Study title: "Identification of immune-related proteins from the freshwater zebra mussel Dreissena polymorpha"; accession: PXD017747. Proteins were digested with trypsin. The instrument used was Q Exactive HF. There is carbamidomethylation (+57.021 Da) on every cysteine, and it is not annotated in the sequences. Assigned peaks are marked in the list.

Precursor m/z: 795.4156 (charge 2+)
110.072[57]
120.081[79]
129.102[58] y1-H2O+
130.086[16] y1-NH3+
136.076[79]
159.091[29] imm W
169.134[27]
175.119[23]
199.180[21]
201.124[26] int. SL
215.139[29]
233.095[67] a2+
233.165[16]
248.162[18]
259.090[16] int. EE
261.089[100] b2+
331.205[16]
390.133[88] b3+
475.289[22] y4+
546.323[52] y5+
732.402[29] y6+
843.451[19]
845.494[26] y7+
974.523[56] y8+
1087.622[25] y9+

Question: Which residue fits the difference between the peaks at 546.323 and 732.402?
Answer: The gap equals 186.079 and corresponds to tryptophan (W), which has a residue mass of 186.079.

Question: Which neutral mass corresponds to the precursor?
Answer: With 1.00728 as the proton mass, (m/z − 1.00728) × 2 = 1588.817 Da.

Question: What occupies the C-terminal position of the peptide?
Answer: Lysine (K)

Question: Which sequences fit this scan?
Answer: MEEILELWASLQK, probability 0.99

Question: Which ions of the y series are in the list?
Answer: y4, y5, y6, y7, y8 and y9.

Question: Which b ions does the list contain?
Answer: b2 and b3.

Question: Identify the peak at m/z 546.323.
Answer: At m/z 546.323: y5+, corresponding to the last 5 residues (ASLQK), charge 1+.